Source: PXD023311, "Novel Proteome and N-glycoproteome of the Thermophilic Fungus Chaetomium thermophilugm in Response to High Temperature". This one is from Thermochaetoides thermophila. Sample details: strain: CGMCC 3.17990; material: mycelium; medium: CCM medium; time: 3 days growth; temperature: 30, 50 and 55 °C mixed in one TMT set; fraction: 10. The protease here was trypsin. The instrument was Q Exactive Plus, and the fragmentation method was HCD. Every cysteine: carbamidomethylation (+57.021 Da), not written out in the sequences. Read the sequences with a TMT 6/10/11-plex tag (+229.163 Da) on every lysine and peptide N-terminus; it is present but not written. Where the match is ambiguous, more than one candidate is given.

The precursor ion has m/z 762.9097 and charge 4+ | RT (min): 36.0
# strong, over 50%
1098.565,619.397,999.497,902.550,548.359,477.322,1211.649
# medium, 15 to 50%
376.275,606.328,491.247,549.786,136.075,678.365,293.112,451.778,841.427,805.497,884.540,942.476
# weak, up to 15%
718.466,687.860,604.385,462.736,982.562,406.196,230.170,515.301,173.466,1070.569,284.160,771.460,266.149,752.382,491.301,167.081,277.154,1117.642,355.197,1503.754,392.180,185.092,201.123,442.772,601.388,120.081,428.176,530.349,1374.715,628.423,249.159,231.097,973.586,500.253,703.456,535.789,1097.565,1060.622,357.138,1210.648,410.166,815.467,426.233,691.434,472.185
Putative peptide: GLDYYTGVIYEVVTEGSAPSVAATK (99%)
Mods: only the fixed ones; Precursor mass error: -0.4 ppm; Intensity explained: 81%; Measured neutral mass: 3047.610 Da
Matched peaks: 376.275 y1, 477.322 y2, 548.359 y3, 619.397 y4, 718.466 y5, 805.497 y6, 902.550 y7, 451.778 y7^2+, 973.586 y8, 1060.622 y9, 1117.642 y10, 515.301 b3, 678.365 b4, 841.427 b5, 942.476 b6, 999.497 b7, 1098.565 b8, 1211.649 b9, 1374.715 b10, 1503.754 b11, 530.349 y3-18, 601.388 y4-18, 884.540 y7-18, 442.772 y7-18^2+, 1070.569 a8, 167.081 internal-PS-18, 185.092 internal-PS, 201.123 internal-VT, 231.097 internal-TE, 249.159 internal-IY-28, 266.149 internal-PSV-18, 277.154 internal-IY, 284.160 internal-PSV, 293.112 internal-YE, 355.197 internal-APSV, 392.180 internal-LDY, 406.196 internal-IYE, 426.233 internal-PSVAA, 491.247 internal-YEVV, 136.075 immonium Y, 230.170 whole tag